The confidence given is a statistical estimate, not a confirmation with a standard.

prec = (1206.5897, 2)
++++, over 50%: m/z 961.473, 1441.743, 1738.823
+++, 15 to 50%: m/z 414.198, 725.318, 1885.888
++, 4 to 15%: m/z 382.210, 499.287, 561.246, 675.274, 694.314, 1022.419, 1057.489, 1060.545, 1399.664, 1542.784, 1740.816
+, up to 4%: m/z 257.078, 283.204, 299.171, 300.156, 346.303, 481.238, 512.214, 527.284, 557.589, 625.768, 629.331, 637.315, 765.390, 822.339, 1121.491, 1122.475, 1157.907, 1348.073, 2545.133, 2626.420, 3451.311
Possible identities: {"(+57.02)-GLADIFPEINEVYEQGLYER": "35%"}
Precursor neutral mass: 2411.165 Da
Fragment matches: 299.17 = b3 | 300.16 = int(LAD) | 414.20 = b4 | 499.29 = a5 | 527.28 = b5 | 765.39 = y6 | 1057.49 = y8 | 1399.66 = y11 | 1738.82 = y14 | 1885.89 = y15

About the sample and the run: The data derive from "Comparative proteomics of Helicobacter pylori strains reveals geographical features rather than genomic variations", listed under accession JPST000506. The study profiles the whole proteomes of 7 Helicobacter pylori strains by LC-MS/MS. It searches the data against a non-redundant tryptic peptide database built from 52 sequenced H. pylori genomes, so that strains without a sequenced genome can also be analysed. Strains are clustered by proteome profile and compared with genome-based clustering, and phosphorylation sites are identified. The sample: organism: Helicobacter pylori. The proteins were cleaved with trypsin.